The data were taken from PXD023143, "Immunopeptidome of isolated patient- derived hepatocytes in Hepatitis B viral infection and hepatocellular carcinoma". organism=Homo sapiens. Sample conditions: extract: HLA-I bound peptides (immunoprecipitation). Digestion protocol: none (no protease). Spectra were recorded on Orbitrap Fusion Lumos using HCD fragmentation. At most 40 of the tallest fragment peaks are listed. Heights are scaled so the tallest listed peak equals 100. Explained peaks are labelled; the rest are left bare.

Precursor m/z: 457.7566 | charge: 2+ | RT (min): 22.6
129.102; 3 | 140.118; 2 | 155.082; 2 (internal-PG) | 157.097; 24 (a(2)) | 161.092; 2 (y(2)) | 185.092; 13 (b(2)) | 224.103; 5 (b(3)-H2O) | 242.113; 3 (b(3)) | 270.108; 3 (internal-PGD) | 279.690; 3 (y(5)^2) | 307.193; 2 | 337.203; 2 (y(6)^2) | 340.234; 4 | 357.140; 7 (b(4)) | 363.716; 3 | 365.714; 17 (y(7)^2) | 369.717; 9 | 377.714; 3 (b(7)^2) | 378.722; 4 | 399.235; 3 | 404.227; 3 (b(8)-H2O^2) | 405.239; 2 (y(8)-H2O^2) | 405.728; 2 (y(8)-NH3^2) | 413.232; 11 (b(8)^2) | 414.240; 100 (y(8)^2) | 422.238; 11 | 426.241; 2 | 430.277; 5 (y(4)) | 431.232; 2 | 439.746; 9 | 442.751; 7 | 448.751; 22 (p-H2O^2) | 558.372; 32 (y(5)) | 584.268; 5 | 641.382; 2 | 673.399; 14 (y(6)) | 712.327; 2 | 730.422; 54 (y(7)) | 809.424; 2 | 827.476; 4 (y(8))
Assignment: SPGDKRLAA (0.99)
Modified residues: none | Chemical formula: C38H67N13O13 | Calculated mass: 913.4981 Da | Precursor mass error: +0.6 ppm | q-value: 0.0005 | Source protein: Apolipoprotein B-100 (APOB, P04114) | Position in protein: 553-561 | Species: Homo sapiens | Precursor neutral mass: 913.499 Da